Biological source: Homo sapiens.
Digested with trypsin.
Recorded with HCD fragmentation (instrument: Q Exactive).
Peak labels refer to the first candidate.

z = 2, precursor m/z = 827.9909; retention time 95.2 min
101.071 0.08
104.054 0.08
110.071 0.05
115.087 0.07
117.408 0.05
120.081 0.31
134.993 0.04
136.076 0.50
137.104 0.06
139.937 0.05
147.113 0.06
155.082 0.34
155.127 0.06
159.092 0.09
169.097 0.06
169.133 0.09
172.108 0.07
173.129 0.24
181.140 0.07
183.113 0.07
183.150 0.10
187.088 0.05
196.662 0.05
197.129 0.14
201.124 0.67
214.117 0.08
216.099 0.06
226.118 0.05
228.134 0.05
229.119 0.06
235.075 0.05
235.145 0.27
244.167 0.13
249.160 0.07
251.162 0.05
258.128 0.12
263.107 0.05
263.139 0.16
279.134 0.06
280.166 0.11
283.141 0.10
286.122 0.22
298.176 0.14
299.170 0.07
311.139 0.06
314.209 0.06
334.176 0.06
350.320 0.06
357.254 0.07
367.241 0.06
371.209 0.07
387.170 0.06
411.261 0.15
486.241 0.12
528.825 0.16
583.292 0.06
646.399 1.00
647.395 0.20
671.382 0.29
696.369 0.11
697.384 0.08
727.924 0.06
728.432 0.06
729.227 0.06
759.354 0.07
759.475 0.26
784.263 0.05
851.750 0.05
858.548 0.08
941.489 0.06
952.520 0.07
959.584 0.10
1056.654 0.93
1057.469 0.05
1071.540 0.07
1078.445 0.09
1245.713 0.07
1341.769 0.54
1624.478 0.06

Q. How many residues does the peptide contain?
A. The peptide is 16 residues long.

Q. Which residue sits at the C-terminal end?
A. R = arginine.

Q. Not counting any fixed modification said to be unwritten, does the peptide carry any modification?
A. The answer is yes: a heavy SILAC label on R16.

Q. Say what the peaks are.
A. y1 +R(+6) at 181.140, y6 at 646.399, y7 +I at 759.475, y8 +V at 858.548, y9 +T at 959.584, y10 +P at 1056.654, y10(2+) at 528.825, y13 +PGM at 1341.769, y13(2+) at 671.382, y14(2+) +I at 727.924, b2 +TV at 201.124, b3 +I at 314.209, b4 +P at 411.261, b7 +GMP at 696.369, b2-18 at 183.113, a2 at 173.129, internal-PG at 155.082, internal-PTV-18 at 280.166, internal-PGM at 286.122, internal-PTV at 298.176, internal-GMPT at 387.170, internal-PGMPTV at 583.292, M immonium at 104.054, y14(2+) iso1 at 728.432

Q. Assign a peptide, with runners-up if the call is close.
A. TVIPGMPTVIPPGLTR(+6)
Estimated probability: 99%